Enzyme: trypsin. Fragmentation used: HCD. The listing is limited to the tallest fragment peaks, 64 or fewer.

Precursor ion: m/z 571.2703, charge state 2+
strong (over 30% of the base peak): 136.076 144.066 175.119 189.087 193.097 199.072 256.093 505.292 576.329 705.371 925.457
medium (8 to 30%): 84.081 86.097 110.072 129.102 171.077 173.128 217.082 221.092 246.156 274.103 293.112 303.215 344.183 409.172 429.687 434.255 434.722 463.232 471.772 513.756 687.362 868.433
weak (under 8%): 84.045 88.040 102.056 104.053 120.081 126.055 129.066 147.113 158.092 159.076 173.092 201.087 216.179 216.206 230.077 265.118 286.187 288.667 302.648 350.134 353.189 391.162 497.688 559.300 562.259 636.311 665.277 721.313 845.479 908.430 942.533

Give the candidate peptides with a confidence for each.
  DTGYEAAMKR (almost certain)

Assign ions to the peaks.
84.045 (E-18 immonium); 84.081 (K-17 immonium); 88.040 (a(1)); 102.056 (E immonium); 104.053 (M immonium); 136.076 (Y immonium); 158.092 (y(1)-17); 159.076 (int TG); 173.092 (int EA-28); 175.119 (y(1)); 189.087 (a(2)); 193.097 (int GY-28); 199.072 (b(2)-18); 201.087 (int EA); 217.082 (b(2)); 221.092 (int GY); 256.093 (b(3)-18); 265.118 (int YE-28); 274.103 (b(3)); 286.187 (y(2)-17); 288.667 (y(5)(2+)); 293.112 (int YE); 303.215 (y(2)); 344.183 (y(6)-18(2+)); 350.134 (int GYE); 353.189 (y(6)(2+)); 434.255 (y(3)); 434.722 (y(7)(2+)); 463.232 (y(8)(2+)); 505.292 (y(4)); 513.756 (y(9)(2+)); 559.300 (y(5)-17); 562.259 (parent-18(2+)); 576.329 (y(5)); 687.362 (y(6)-18); 705.371 (y(6)); 868.433 (y(7)); 908.430 (y(8)-17); 925.457 (y(8))